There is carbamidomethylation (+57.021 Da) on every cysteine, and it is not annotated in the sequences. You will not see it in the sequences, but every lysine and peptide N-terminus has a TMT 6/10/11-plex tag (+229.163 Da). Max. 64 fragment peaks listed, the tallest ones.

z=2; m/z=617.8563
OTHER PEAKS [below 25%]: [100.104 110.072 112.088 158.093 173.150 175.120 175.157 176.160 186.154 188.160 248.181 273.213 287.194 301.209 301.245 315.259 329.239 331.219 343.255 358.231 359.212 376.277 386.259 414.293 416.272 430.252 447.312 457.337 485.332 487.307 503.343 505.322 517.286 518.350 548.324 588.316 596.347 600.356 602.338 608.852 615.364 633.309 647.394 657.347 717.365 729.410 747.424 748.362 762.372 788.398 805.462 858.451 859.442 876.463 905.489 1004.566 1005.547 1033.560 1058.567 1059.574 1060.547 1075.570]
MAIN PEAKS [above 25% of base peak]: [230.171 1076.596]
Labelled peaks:
376.277	y_1 +K
447.312	y_2 +A
518.350	y_3 +A
647.394	y_4 +E
805.462	y_6 +SA
301.209	b_1 +A
430.252	b_2 +E
517.286	b_3 +S
588.316	b_4 +A
717.365	b_5 +E
788.398	b_6 +A
859.442	b_7 +A
273.213	a_1
608.852	precursor-18(2+)
230.171	intact tag
Leading candidate: AESAEAAK
Estimated confidence: near certain
Modified residues: only the fixed ones; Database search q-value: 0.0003; Species: Homo sapiens; Observed mass: 1233.698 Da

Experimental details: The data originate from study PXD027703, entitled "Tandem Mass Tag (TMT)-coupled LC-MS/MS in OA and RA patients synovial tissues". Organism of origin: Homo sapiens. Experimental condition: run type: fraction series; material: synovial tissue; mixed groups: rheumatoid arthritis pools and osteoarthritis pools; extract: high pH reversed-phase peptide fraction. Proteolysis: trypsin. For these measurements the instrument was Q Exactive and fragmentation was done by HCD.